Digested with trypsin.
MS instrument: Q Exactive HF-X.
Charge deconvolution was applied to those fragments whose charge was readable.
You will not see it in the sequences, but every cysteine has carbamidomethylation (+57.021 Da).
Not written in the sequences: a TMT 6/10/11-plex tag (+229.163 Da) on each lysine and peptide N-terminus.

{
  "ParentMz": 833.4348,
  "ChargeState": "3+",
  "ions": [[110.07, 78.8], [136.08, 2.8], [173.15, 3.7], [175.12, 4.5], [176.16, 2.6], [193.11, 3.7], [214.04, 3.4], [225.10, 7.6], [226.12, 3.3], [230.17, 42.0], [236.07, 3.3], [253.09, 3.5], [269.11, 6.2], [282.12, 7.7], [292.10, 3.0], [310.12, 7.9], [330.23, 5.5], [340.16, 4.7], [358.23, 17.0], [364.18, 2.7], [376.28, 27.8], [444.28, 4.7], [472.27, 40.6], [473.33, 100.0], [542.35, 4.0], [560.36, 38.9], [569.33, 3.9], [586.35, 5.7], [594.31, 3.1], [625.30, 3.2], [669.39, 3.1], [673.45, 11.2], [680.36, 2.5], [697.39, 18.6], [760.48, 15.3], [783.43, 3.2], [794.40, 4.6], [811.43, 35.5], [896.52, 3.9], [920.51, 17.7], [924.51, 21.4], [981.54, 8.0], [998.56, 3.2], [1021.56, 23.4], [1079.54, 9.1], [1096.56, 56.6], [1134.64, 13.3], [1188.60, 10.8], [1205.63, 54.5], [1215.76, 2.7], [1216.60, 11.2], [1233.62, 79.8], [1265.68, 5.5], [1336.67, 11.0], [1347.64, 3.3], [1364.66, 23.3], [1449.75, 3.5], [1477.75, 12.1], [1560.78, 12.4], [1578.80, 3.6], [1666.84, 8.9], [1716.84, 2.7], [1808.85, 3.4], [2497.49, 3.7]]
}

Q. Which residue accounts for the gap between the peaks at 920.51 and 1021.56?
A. The two peaks differ by 101.05; this matches threonine (T), residue mass 101.05.

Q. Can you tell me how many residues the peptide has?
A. Peptide length = 18 residues.

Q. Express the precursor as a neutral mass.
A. 2497.283 Da. Working: subtract the proton mass 1.00728 from the m/z, then multiply by 3.

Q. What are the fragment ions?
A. 376.28 is y1 | 473.33 is y2 | 560.36 is y3 | 673.45 is y4 | 760.48 is y5 | 920.51 is y6 | 1021.56 is y7 | 1134.64 is y8 | 1265.68 is y9 | 358.23 is b1 | 472.27 is b2 | 569.33 is b3 | 697.39 is b4 | 811.43 is b5 | 924.51 is b6 | 981.54 is b7 | 1096.56 is b8 | 1233.62 is b9 | 1364.66 is b10 | 1477.75 is b11 | 1578.80 is b12 | 542.35 is y3-H2O | 680.36 is b4-NH3 | 794.40 is b5-NH3 | 1079.54 is b8-NH3 | 1216.60 is b9-NH3 | 1347.64 is b10-NH3 | 1560.78 is b12-H2O | 330.23 is a1 | 444.28 is a2 | 669.39 is a4 | 783.43 is a5 | 896.52 is a6 | 1205.63 is a9 | 1336.67 is a10 | 1449.75 is a11 | 225.10 is int(DH-CO) | 226.12 is int(PQ) | 253.09 is int(DH) | 269.11 is int(HM) | 310.12 is int(GDH) | 340.16 is int(NPQ) | 625.30 is int(PQNIGD) | 110.07 is imm(H) | 230.17 is whole tag

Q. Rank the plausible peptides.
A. {"QNPQNIGDHMLTCSLSPK": 0.99}

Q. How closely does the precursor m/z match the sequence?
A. The error is +0.1 ppm relative to the theoretical m/z of 833.4347.

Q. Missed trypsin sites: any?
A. None were missed.

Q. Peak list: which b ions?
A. b1, b2, b3, b4, b5, b6, b7, b8, b9, b10, b11 and b12.